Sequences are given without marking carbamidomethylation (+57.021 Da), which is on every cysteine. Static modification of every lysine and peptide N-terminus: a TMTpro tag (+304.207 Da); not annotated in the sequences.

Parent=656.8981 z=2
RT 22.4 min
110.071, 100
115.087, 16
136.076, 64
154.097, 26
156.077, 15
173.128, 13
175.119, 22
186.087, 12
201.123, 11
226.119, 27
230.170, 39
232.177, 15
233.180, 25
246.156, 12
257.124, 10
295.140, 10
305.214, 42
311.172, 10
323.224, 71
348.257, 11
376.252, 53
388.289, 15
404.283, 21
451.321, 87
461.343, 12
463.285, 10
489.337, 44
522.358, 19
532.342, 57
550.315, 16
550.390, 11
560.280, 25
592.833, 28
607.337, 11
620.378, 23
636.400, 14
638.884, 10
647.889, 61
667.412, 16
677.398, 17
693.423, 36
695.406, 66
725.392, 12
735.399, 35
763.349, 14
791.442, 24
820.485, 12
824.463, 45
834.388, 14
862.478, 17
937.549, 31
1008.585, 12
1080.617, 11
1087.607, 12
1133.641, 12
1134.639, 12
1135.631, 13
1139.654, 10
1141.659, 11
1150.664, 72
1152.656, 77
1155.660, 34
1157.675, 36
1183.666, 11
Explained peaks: 451.321 = y1, 522.358 = y2, 636.400 = y3, 693.423 = y4, 824.463 = y5, 937.549 = y6, 376.252 = b1, 489.337 = b2, 620.378 = b3, 677.398 = b4, 791.442 = b5, 862.478 = b6, 348.257 = a1, 461.343 = a2, 647.889 = precursor-18^2, 305.214 = intact tag
Rank 1: AIMGNAK
Confidence: 0.99
Modifications: only the fixed ones
Monoisotopic mass: 1311.7830 Da
Measured neutral mass: 1311.782 Da

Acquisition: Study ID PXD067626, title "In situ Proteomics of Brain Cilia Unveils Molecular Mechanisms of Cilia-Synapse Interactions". Sample organism: Mus musculus. Experimental condition: extract: streptavidin-enriched biotinylated proteins; fraction: fraction 6. Cleavage enzyme: trypsin. Fragmentation mode: HCD.